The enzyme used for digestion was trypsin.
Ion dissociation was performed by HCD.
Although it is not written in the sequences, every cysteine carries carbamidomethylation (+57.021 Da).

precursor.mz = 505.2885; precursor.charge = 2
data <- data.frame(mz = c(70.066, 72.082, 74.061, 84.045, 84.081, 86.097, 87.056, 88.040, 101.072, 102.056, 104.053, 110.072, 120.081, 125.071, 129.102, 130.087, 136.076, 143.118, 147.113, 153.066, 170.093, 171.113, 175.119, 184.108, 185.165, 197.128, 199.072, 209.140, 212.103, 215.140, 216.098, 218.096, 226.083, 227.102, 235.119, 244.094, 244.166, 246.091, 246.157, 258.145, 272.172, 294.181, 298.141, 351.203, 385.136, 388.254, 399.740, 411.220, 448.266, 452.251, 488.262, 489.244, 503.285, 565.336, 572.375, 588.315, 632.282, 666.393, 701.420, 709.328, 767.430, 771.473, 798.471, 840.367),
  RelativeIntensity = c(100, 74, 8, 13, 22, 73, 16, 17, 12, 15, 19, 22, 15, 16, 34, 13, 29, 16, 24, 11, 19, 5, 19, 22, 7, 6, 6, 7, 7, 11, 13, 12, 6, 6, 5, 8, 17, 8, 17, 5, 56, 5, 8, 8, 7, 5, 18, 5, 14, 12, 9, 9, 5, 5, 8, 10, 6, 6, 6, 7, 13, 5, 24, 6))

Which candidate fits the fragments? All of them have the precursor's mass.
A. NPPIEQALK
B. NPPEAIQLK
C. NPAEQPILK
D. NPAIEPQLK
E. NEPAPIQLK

NPPEAIQLK, labeled B.

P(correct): 99%
Interpreted peaks:
mz,ion
147.113,y1
388.254,y3
572.375,y5
701.420,y6
798.471,y7
399.740,y7^2
448.266,y8^2
212.103,b2
129.102,y1-18
130.087,y1-17
87.056,a1
184.108,a2
298.141,int PEA
70.066,immonium P
84.045,immonium E-18
84.081,immonium K-17
86.097,immonium L/I
101.072,immonium Q
102.056,immonium E